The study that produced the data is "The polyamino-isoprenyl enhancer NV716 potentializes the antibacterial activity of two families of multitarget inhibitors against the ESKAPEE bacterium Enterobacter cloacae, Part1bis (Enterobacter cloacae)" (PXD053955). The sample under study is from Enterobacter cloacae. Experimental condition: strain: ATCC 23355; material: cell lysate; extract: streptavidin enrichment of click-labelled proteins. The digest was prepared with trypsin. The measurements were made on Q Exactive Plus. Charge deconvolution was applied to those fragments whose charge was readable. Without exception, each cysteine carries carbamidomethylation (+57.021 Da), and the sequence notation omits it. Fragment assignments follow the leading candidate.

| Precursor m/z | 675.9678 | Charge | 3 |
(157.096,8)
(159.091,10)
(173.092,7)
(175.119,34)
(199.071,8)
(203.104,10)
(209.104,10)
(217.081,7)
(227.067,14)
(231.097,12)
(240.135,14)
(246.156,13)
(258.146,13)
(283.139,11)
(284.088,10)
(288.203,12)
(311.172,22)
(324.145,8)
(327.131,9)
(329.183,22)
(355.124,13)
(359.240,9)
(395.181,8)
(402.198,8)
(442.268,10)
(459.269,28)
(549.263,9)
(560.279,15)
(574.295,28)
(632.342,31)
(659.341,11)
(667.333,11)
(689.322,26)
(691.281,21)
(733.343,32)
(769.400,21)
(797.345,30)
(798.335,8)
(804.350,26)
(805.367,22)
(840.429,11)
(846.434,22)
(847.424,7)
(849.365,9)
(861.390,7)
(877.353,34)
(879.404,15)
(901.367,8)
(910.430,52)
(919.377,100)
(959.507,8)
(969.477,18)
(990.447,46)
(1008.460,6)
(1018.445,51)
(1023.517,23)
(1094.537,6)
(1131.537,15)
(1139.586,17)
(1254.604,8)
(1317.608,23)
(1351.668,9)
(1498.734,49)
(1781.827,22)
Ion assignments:
919.377 y8
1018.445 y9
990.447 b9-H2O
175.119 y1
877.353 b8-H2O
459.269 y4
574.295 y5
804.350 y7
689.322 y6
1317.608 y11
1781.827 y16
691.281 b7-H2O
1131.537 y10
227.067 b2-H2O
246.156 y2
355.124 b4-H2O
284.088 b3-H2O
209.104 internal-AH
159.091 imm W
395.181 internal-AHW
901.367 y8-H2O
324.145 internal-HW
217.081 a2
1008.460 b9
Leading candidate: EDGAQAHWLVDDDDNVAR
Est. probability: 0.99
Calculated mass: 2024.8824 Da; Explained intensity: 47%; Neutral mass: 2024.882 Da; Order not shown by the fragments: E1-D2, G3-H7, N15-V16